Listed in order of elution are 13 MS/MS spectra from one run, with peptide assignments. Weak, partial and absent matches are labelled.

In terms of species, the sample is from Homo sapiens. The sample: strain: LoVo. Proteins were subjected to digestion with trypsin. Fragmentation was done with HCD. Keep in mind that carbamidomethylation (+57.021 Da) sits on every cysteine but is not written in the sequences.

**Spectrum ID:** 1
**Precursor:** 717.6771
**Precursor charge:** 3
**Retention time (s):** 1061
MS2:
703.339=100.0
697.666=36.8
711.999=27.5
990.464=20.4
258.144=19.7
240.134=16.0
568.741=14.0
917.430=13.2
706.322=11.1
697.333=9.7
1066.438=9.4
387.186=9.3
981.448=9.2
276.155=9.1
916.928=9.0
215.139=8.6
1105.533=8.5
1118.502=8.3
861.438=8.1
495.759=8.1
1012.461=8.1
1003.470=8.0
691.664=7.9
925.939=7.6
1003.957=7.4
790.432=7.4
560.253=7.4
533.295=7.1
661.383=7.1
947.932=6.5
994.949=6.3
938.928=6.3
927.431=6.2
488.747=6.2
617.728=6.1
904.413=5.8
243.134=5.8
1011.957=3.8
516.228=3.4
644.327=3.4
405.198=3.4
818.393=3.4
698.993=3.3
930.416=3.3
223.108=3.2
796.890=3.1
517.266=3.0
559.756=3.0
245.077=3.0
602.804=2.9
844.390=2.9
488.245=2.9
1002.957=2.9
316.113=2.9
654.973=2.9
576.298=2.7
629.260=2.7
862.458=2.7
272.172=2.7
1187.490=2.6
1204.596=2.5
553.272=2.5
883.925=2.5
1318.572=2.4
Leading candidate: [Carbamyl]-KEEEKMEVDEAEKKEEK
Confidence: very strong
PTMs: carbamylation on the N-terminus; Elemental formula: C88H147N23O37S; Monoisotopic mass: 2150.0049 Da; Source protein: 26S proteasome non-ATPase regulatory subunit 1 (PSMD1, Q99460)
Fragment annotation:
- y2-18, 258.14
- y2, 276.16
- internal DEA, 316.11
- y3-18, 387.19
- y3, 405.20
- y8(2+), 495.76
- internal EEEK, 516.23
- y4, 533.30
- y9(2+), 553.27
- y10(2+), 602.80
- y5, 661.38
- p-17(3+), 712.00
- y6, 790.43
- y13(2+), 796.89
- y15-18(2+), 916.93
- y15-17(2+), 917.43
- y15(2+), 925.94
- y16-18(2+), 981.45
- y16(2+), 990.46
- b16(2+), 1002.96
- y9, 1105.53
- y10, 1204.60

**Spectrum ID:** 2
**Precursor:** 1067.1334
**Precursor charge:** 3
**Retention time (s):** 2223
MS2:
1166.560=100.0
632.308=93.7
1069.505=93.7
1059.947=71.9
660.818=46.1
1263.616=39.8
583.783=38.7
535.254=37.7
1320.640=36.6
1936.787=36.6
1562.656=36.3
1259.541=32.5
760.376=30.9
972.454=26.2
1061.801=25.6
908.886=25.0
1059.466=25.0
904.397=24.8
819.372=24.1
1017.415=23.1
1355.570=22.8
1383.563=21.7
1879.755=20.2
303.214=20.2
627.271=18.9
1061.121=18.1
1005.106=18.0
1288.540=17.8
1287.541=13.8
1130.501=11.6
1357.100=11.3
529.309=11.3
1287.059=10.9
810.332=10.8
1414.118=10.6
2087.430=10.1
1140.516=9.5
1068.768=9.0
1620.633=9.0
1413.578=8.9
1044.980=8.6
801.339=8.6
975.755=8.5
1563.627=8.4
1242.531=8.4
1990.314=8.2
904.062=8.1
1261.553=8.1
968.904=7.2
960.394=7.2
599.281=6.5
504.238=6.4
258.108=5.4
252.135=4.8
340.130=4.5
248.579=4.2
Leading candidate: STSVDHSSTDLESTDGMEGPPPPDACPEKR
Confidence: very strong
PTMs: only the fixed ones; Elemental formula: C129H203N37O54S2; Monoisotopic mass: 3198.3718 Da; Source protein: Uncharacterized protein KIAA1671 (KIAA1671, Q9BY89)
Fragment annotation:
- internal GPP, 252.14
- b3-18, 258.11
- y2, 303.21
- y4, 529.31
- y9(2+), 535.25
- y10(2+), 583.78
- a6, 599.28
- b6, 627.27
- y11(2+), 632.31
- y12(2+), 660.82
- y6, 760.38
- b8, 801.34
- b16(2+), 810.33
- y15(2+), 819.37
- b19(2+), 968.90
- y8, 972.45
- b10, 1017.42
- p-18(3+), 1061.12
- y9, 1069.51
- b11, 1130.50
- y21-18(2+), 1140.52
- y10, 1166.56
- b12, 1259.54
- y11, 1263.62
- y24(2+), 1287.06
- y12, 1320.64
- y25(2+), 1355.57
- b15, 1562.66
- b18, 1879.76
- b19, 1936.79

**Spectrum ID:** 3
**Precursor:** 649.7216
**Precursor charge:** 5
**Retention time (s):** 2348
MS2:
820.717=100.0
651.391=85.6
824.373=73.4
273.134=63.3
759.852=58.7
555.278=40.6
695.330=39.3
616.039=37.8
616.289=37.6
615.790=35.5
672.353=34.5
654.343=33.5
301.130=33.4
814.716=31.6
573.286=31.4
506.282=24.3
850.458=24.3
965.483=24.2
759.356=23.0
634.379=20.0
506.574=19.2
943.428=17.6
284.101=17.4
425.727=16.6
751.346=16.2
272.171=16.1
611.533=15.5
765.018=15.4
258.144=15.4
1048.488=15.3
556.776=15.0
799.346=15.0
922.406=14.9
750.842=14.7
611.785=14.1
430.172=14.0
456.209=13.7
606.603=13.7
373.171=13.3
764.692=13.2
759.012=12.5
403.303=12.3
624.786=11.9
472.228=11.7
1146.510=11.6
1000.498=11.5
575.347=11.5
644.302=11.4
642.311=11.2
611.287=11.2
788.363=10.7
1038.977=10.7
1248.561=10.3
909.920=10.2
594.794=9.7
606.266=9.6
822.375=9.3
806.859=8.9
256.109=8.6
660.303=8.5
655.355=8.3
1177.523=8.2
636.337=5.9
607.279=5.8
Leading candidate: VTVDTGVIPASEEKAETPTAAEDDNEGDKKK
Confidence: strong
PTMs: none; Elemental formula: C135H222N36O56; Monoisotopic mass: 3243.5630 Da; Source protein: Eukaryotic translation initiation factor 5B (EIF5B, O60841)
Fragment annotation:
- internal TGV, 258.14
- internal VDTG, 373.17
- y3, 403.30
- y14(3+), 506.57
- b6-18, 555.28
- b6, 573.29
- y5, 575.35
- y11-18(2+), 615.79
- y11-18(2+) M+1, 616.29
- y11(2+), 624.79
- internal PASEEK, 642.31
- b7-18, 654.34
- y12(2+), 660.30
- b7, 672.35
- y14-17(2+), 750.84
- y14-17(2+) M+1, 751.35
- y14(2+), 759.36
- y21(3+), 764.69
- y22(3+), 788.36
- y23(3+), 820.72
- y17(2+), 909.92
- y9, 1048.49
- y21(2+), 1146.51
- y10, 1177.52
- y11, 1248.56

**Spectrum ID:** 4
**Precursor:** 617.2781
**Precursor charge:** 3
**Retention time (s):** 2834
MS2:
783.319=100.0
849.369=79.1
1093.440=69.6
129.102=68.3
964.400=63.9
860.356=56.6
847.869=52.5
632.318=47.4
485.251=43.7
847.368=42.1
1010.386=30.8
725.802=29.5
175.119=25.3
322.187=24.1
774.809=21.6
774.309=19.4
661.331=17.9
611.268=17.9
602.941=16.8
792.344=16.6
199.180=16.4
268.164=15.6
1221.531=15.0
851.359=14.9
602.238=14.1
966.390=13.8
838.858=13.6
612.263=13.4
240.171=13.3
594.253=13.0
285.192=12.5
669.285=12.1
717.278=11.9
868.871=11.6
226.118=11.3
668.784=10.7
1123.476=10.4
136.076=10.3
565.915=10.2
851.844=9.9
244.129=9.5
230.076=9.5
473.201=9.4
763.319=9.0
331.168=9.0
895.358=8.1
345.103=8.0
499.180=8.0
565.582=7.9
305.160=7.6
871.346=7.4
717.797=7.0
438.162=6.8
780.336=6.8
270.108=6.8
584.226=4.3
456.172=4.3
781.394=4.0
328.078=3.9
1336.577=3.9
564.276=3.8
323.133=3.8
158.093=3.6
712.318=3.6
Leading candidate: [Carbamyl]-IKDNDKEDGCFYFR
Confidence: very strong
PTMs: carbamylation on the N-terminus; Elemental formula: C80H116N22O27S; Monoisotopic mass: 1848.8101 Da; Source protein: Structural maintenance of chromosomes flexible hinge domain-containing protein 1 (SMCHD1, A6NHR9)
Fragment annotation:
- a1, 129.10
- Imm-Y, 136.08
- y1-17, 158.09
- y1, 175.12
- internal DN, 230.08
- internal KD, 244.13
- b2-17, 268.16
- b2, 285.19
- y2-17, 305.16
- y2, 322.19
- internal DND, 345.10
- internal KDND, 473.20
- y3, 485.25
- y9(2+), 611.27
- b5-17, 612.26
- y4, 632.32
- y10(2+), 668.78
- y10(2+) M+1, 669.29
- y11(2+), 725.80
- y12-18(2+), 774.31
- y12-17(2+), 774.81
- y12(2+), 783.32
- y5, 792.34
- y13-17(2+), 838.86
- y13(2+), 847.37
- y13(2+) M+1, 847.87
- y6, 849.37
- y7, 964.40
- y8, 1093.44
- y9, 1221.53
- y10, 1336.58

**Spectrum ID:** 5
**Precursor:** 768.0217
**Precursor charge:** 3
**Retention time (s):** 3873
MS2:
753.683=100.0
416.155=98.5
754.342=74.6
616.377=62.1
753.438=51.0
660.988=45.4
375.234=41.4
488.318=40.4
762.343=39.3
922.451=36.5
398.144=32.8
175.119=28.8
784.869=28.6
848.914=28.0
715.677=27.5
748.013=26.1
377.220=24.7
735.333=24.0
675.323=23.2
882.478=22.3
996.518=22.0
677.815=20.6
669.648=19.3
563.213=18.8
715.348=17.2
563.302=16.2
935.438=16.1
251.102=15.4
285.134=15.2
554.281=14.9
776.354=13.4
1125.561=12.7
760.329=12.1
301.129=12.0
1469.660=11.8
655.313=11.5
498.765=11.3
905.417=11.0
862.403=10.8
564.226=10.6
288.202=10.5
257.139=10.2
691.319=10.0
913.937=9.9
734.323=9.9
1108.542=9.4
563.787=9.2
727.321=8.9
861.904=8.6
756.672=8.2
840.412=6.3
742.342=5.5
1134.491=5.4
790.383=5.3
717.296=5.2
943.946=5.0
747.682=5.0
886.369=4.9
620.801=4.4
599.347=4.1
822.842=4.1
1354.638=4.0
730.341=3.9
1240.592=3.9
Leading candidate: [Carbamyl]-DYHFKVDNDENEHQLSLR
Confidence: very strong
PTMs: carbamylation on the N-terminus; Elemental formula: C98H144N30O35; Monoisotopic mass: 2301.0410 Da; Source protein: Nucleophosmin (NPM1, P06748)
Fragment annotation:
- y1, 175.12
- internal HF-28, 257.14
- internal HF, 285.13
- y2, 288.20
- internal YH, 301.13
- y3, 375.23
- y6(2+), 377.22
- y4, 488.32
- y8(2+), 498.77
- y9-18(2+), 554.28
- y5-17, 599.35
- y5, 616.38
- y10(2+), 620.80
- y16(3+), 660.99
- y11(2+), 677.82
- b5-17, 717.30
- b5, 734.32
- y12(2+), 735.33
- y6, 753.44
- p-17(3+), 762.34
- y13-17(2+), 776.35
- y13(2+), 784.87
- y14-17(2+), 840.41
- y14(2+), 848.91
- y7, 882.48
- y15-17(2+), 913.94
- y15(2+), 922.45
- y8, 996.52
- y9-17, 1108.54
- y9, 1125.56
- y10, 1240.59
- y11, 1354.64
- y12, 1469.66

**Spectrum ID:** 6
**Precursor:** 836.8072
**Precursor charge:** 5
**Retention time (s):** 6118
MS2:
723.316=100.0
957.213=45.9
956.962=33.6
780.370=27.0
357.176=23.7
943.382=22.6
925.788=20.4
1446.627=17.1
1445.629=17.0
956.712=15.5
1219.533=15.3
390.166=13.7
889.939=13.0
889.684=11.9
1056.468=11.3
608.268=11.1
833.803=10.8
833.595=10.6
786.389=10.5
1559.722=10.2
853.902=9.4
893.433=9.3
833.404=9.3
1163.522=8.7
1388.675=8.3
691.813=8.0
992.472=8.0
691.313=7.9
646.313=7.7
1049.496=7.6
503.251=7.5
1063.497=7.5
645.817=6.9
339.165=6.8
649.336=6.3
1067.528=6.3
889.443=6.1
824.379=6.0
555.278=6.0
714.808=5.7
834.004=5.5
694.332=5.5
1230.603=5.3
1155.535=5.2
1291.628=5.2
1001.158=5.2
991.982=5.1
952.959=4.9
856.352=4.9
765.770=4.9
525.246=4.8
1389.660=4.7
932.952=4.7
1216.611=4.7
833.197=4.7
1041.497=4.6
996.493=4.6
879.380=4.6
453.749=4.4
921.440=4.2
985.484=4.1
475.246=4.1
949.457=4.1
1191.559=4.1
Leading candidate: QDLPGDPAKEEPQPPPQHHVLYFPGDVQNYHEIMTR
Confidence: strong
PTMs: none; Elemental formula: C187H275N51O57S; Monoisotopic mass: 4178.9909 Da; Source protein: Mitochondrial protein C2orf69 (C2orf69, Q8N8R5)
Fragment annotation:
- b3-18, 339.17
- b3, 357.18
- internal PAKEE, 555.28
- b6-18, 608.27
- y10(2+), 645.82
- y10(2+) M+1, 646.31
- y5, 649.34
- b13-18(2+), 694.33
- y12-17(2+), 723.32
- y13(2+), 780.37
- y6, 786.39
- p-18(5+), 833.20
- p-17(5+), 833.40
- y14(2+), 853.90
- y22(3+), 893.43
- b25(3+), 925.79
- y7, 949.46
- y16(2+), 991.98
- y17(2+), 1041.50
- y8, 1063.50
- b11-17, 1163.52
- y9, 1191.56
- y12-17, 1445.63
- y12-17 M+1, 1446.63
- y13, 1559.72

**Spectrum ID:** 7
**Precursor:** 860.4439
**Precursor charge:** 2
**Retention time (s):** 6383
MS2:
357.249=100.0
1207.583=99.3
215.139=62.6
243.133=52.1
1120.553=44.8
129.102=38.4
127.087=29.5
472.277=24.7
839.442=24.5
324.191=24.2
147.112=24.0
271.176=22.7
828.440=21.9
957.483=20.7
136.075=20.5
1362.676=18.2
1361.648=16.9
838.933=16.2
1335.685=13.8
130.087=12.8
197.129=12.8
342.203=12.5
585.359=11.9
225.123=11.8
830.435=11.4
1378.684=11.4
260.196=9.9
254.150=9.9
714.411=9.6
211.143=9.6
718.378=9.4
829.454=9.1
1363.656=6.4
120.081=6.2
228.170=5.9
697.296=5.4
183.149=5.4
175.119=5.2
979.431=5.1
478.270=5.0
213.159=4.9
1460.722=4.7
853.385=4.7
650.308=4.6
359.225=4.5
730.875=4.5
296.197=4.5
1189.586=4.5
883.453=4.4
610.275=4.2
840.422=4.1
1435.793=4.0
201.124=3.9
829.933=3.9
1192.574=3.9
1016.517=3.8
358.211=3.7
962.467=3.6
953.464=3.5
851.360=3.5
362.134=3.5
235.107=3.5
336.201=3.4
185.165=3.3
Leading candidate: EIVK[Carbamyl]SYENELDPLK
Confidence: very strong
PTMs: carbamylation on K4; Elemental formula: C76H122N18O27; Monoisotopic mass: 1718.8727 Da; Source protein: DNA repair protein RAD50 (RAD50, Q92878)
Fragment annotation:
- y1-18, 129.10
- y1-17, 130.09
- Imm-Y, 136.08
- y1, 147.11
- internal PL-28, 183.15
- internal IV-28, 185.17
- internal PL, 211.14
- internal IV, 213.16
- a2, 215.14
- b2-18, 225.12
- b2, 243.13
- y2, 260.20
- internal VK[Carbamyl], 271.18
- b3-18, 324.19
- b3, 342.20
- y3, 357.25
- internal VK[Carbamyl]S, 358.21
- y4, 472.28
- y5, 585.36
- y6, 714.41
- y12-17(2+), 730.88
- y7, 828.44
- y8, 957.48
- y9, 1120.55
- y10, 1207.58
- y11-17, 1361.65
- y11, 1378.68
- y12-17, 1460.72

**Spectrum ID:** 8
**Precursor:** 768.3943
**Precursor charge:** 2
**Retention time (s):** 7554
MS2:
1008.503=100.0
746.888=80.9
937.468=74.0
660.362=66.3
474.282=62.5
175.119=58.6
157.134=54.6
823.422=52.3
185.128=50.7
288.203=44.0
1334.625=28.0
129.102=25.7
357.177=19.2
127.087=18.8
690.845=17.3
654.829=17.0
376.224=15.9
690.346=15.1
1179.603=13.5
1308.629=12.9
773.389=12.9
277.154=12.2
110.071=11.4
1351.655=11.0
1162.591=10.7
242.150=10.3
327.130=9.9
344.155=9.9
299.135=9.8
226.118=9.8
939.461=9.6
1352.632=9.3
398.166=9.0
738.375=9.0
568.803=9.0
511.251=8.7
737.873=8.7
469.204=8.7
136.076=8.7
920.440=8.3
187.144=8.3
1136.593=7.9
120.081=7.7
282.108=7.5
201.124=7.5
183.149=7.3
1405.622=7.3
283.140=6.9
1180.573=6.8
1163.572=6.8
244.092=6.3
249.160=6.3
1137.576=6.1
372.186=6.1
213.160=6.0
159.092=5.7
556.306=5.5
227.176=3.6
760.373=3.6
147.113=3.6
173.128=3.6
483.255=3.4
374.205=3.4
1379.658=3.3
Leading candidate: [Carbamyl]-LAGDKANYWWLR
Confidence: strong
Lower-ranked matches: LAGDK[Carbamyl]ANYWWLR - very weak
Too few site-determining ions to place the modification firmly.
PTMs: carbamylation on the N-terminus; Elemental formula: C72H102N20O18; Monoisotopic mass: 1534.7681 Da; Source protein: Bifunctional purine biosynthesis protein ATIC (ATIC, P31939)
Fragment annotation, taking the likeliest candidate:
- a1, 129.10
- Imm-Y, 136.08
- Imm-W, 159.09
- y1, 175.12
- internal AGD, 244.09
- y2, 288.20
- internal AGDK, 372.19
- y3, 474.28
- b5-17, 511.25
- y8(2+), 568.80
- y10(2+), 654.83
- y4, 660.36
- y11(2+), 690.35
- y11(2+) M+1, 690.85
- y5, 823.42
- y6-17, 920.44
- y6, 937.47
- y7, 1008.50
- y8, 1136.59

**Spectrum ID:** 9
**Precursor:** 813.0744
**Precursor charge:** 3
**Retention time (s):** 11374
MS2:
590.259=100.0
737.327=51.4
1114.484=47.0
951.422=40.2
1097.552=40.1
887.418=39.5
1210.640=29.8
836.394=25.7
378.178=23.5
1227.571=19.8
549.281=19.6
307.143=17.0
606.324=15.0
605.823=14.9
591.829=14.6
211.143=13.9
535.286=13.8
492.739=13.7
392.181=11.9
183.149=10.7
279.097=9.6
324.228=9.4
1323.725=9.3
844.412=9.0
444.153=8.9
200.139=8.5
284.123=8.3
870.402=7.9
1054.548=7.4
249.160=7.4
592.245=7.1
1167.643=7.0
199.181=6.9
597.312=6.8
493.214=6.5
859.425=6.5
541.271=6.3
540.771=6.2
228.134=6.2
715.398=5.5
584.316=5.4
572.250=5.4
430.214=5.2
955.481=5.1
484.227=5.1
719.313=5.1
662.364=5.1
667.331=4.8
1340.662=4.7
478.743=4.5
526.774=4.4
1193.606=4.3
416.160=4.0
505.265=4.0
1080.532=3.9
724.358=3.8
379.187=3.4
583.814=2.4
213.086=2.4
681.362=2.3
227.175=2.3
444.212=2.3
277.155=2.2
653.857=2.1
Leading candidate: [Carbamyl]-NLMKHGYPLIIYDVFPDACK
Confidence: very strong
PTMs: carbamylation on the N-terminus; Elemental formula: C112H169N27O30S2; Monoisotopic mass: 2436.1970 Da; Source protein: 3-hydroxyisobutyrate dehydrogenase, mitochondrial (HIBADH, P31937)
Fragment annotation:
- internal PL-28, 183.15
- internal LI-28, 199.18
- internal PL, 211.14
- internal PD, 213.09
- internal LI, 227.18
- internal IY-28, 249.16
- internal IY, 277.16
- internal YD, 279.10
- internal PDA, 284.12
- y2, 307.14
- internal PLI, 324.23
- y3, 378.18
- internal IYD, 392.18
- internal PDAC, 444.15
- b7(2+), 444.21
- b8-17(2+), 484.23
- b8(2+), 492.74
- internal IIYD, 505.27
- b9-17(2+), 540.77
- b9-17(2+) M+1, 541.27
- b9(2+), 549.28
- y5-18, 572.25
- y5, 590.26
- b10-17(2+), 597.31
- b10(2+), 605.82
- b10(2+) M+1, 606.32
- b11-17(2+), 653.86
- b11(2+), 662.36
- b5, 667.33
- internal PLIIYD, 715.40
- y6-18, 719.31
- b6, 724.36
- y6, 737.33
- y7, 836.39
- a7, 859.43
- b7, 887.42
- y8, 951.42
- b9-17, 1080.53
- b9, 1097.55
- y9, 1114.48
- b10-17, 1193.61
- b10, 1210.64
- y10, 1227.57
- b11, 1323.73
- y11, 1340.66

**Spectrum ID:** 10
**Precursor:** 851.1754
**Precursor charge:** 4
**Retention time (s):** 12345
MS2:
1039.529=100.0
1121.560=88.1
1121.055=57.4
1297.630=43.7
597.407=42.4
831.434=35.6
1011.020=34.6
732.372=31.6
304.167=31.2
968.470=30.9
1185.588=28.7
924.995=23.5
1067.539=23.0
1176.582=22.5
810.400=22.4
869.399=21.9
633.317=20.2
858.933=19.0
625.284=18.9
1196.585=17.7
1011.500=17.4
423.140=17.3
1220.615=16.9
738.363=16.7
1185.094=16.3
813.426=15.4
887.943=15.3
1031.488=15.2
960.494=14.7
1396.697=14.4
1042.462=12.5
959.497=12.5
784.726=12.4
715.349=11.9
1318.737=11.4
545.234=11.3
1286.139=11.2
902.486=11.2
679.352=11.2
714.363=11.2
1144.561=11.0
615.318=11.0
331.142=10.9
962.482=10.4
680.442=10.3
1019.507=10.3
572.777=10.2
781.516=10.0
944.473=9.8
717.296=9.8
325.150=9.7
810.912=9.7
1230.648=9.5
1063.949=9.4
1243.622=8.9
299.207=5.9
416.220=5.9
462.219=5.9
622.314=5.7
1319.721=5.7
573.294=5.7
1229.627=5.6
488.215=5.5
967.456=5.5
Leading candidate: QAAAYGLGVMAQYGGDNYRPFCTEALPLLVR
Confidence: strong
PTMs: only the fixed ones; Elemental formula: C152H233N41O44S2; Monoisotopic mass: 3400.6697 Da; Source protein: Importin-5 (IPO5, O00410)
Fragment annotation:
- y5(2+), 299.21
- b4-17, 325.15
- internal MAQ, 331.14
- b5-17, 488.22
- b6-17, 545.23
- y5, 597.41
- b8-18, 714.36
- b8-17, 715.35
- b8, 732.37
- y7, 781.52
- b9-18, 813.43
- b9, 831.43
- y15(2+), 925.00
- b10-18, 944.47
- b10, 962.48
- y17(2+), 1011.02
- y18(2+), 1039.53
- y19(2+), 1121.06
- y19(2+) M+1, 1121.56
- b12-17, 1144.56
- y20-17(2+), 1176.58
- y20(2+), 1185.09
- y20(2+) M+1, 1185.59
- y21(2+), 1220.62
- y22(2+), 1286.14
- y11, 1318.74

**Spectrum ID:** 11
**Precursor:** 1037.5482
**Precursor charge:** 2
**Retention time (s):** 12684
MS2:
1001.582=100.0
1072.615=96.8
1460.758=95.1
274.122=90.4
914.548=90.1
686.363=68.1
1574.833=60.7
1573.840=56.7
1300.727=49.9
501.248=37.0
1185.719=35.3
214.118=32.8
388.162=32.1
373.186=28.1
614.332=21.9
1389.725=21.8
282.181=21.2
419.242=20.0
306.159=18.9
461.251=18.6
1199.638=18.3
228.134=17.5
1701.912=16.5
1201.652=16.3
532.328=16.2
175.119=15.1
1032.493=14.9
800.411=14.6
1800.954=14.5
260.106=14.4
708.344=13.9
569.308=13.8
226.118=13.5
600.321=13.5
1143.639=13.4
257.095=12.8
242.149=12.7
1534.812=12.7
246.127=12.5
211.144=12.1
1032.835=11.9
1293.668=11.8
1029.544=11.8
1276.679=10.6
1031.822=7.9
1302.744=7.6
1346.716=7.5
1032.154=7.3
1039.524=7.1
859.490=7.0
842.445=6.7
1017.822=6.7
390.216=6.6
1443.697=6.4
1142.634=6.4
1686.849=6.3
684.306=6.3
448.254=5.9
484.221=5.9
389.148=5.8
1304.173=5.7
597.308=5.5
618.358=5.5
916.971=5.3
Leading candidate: ICVQLCDLASPTALLIMR
Confidence: very strong
PTMs: only the fixed ones; Elemental formula: C89H156N24O26S3; Monoisotopic mass: 2073.0785 Da; Source protein: Protein virilizer homolog (VIRMA, Q69YN4)
Fragment annotation:
- y1, 175.12
- internal VQ, 228.13
- internal QL, 242.15
- a2, 246.13
- internal CV, 260.11
- b2, 274.12
- y2, 306.16
- b3, 373.19
- internal CVQ, 388.16
- internal LCD, 389.15
- y3, 419.24
- b4-17, 484.22
- b4, 501.25
- y4, 532.33
- b5-17, 597.31
- b5, 614.33
- y15-18(2+), 842.45
- y8, 914.55
- y9, 1001.58
- y10, 1072.62
- y12, 1300.73
- y13, 1460.76
- y14, 1573.84
- y14 M+1, 1574.83
- y15, 1701.91
- y16, 1800.95

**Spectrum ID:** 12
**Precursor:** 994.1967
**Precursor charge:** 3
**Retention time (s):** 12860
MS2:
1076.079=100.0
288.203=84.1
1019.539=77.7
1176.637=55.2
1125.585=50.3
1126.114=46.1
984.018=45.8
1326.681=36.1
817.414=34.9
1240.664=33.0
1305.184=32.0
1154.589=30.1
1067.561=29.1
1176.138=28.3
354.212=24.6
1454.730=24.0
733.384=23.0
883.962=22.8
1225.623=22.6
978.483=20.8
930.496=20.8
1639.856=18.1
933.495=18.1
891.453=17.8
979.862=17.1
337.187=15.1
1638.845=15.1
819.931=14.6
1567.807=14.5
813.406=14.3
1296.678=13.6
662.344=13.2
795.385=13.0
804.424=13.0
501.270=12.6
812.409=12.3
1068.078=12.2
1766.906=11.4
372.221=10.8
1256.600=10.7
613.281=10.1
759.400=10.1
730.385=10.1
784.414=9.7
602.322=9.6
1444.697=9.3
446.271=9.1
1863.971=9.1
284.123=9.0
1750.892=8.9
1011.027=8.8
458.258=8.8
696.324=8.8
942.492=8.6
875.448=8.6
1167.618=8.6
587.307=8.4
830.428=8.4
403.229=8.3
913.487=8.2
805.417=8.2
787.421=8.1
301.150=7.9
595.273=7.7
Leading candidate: [Carbamyl]-LSKEETVLATVQALQTASHLSQQADLR
Confidence: very strong
PTMs: carbamylation on the N-terminus; Elemental formula: C126H214N38O45; Monoisotopic mass: 2979.5625 Da; Source protein: Dolichyl-diphosphooligosaccharide--protein glycosyltransferase subunit 2 (RPN2, P04844)
Fragment annotation:
- y2, 288.20
- internal QTA, 301.15
- b3-18, 354.21
- b3, 372.22
- y3, 403.23
- b4, 501.27
- y5, 602.32
- b5-17, 613.28
- y6, 730.39
- y14(2+), 784.41
- b7-18, 812.41
- b7-17, 813.41
- y7, 817.41
- y15(2+), 819.93
- b7, 830.43
- y16-17(2+), 875.45
- y16(2+), 883.96
- y8-17, 913.49
- y8, 930.50
- y17(2+), 933.50
- y18(2+), 984.02
- y19-17(2+), 1011.03
- y19(2+), 1019.54
- y9, 1067.56
- y20(2+), 1076.08
- b21(2+), 1126.11
- y10, 1154.59
- y22-17(2+), 1167.62
- y22(2+), 1176.14
- y22(2+) M+1, 1176.64
- y11, 1225.62
- y23(2+), 1240.66
- y24-17(2+), 1296.68
- y24(2+), 1305.18
- y12, 1326.68
- y13, 1454.73
- y14, 1567.81
- y15, 1638.85
- y15 M+1, 1639.86
- y16, 1766.91

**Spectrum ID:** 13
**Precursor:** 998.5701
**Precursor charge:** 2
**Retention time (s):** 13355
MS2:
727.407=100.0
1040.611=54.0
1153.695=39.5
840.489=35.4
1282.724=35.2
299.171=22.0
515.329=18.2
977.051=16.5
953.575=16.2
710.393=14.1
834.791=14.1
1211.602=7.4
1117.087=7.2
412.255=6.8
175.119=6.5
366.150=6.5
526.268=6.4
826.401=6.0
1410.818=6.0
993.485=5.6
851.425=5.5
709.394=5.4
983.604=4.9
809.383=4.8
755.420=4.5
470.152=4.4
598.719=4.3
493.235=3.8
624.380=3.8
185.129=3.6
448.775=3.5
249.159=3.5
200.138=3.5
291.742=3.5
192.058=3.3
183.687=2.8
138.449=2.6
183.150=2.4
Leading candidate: LANIMK[Carbamyl]EISLLPDNLLR
Confidence: weak
Lower-ranked matches: [Carbamyl]-LANIMKEISLLPDNLLR - weak
Too few site-determining ions to place the modification firmly.
Source protein: [Pyruvate dehydrogenase (acetyl-transferring)] kinase isozyme 1, mitochondrial (PDK1, Q15118)
Fragment annotation, taking the likeliest candidate:
- y1, 175.12
- b2, 185.13
- b3, 299.17
- b4, 412.26
- y4, 515.33
- b5-17, 526.27
- y6-18, 709.39
- y6, 727.41
- y7, 840.49
- y8, 953.58
- y9, 1040.61
- y10, 1153.70
- y11, 1282.72